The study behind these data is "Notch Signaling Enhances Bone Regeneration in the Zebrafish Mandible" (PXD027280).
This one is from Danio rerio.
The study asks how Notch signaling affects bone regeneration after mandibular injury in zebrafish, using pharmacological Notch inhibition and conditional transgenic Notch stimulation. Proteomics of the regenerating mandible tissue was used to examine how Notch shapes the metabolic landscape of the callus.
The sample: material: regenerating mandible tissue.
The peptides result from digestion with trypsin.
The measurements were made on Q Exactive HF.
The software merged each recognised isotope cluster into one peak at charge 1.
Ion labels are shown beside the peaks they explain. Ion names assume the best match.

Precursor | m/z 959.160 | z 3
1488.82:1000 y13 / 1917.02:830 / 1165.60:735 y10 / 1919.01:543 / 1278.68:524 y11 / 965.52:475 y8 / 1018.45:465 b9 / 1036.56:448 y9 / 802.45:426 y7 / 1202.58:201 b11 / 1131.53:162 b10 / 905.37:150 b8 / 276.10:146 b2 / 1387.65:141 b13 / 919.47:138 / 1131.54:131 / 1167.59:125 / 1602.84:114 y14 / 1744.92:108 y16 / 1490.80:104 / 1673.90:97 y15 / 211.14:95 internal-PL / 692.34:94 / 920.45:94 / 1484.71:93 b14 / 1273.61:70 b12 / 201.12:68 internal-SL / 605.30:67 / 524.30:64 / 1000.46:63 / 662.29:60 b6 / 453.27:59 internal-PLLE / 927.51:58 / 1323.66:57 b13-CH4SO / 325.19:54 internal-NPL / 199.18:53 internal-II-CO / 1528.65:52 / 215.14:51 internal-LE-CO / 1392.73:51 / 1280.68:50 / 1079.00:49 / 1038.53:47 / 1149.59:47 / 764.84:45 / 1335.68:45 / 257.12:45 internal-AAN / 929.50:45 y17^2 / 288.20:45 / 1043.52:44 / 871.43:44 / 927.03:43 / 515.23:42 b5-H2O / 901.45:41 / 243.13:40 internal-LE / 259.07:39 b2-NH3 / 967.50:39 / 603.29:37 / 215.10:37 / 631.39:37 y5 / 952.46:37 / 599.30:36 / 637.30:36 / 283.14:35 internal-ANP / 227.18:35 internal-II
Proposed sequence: M(+15.99)QGSLEDQIIAANPLLEAYGNAK(+57.02)TVR
Posterior probability: 70%
Precursor neutral mass: 2874.458 Da